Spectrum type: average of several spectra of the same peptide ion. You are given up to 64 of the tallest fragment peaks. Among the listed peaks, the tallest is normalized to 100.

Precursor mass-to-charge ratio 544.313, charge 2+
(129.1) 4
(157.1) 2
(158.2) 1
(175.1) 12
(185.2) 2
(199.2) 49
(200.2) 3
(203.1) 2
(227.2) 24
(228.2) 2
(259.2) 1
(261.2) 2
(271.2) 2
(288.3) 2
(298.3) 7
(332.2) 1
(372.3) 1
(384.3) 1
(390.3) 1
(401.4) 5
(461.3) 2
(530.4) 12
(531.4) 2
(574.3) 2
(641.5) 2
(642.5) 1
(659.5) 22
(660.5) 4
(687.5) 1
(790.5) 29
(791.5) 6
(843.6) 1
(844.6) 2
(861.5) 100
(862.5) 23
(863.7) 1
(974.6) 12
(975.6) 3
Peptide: LLAMEELLR [near certain, 99%]
PTMs: none | Stretches of unproven order: none
Fragment assignments: y1 175.1, a2 199.2, b2 227.2, y2-NH3 271.2, y2 288.3, b3 298.3, y3 401.4, y4 530.4, y4 iso1 531.4, y5-H2O 641.5, y5 659.5, y5 iso1 660.5, b6 687.5, y6 790.5, y6 iso1 791.5, y7 861.5, y7 iso1 862.5, y8 974.6, y8 iso1 975.6

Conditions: The sample material stems from Zea mays. Method used for fragmentation: HCD. Fragment m/z values are accurate only to about 0.5.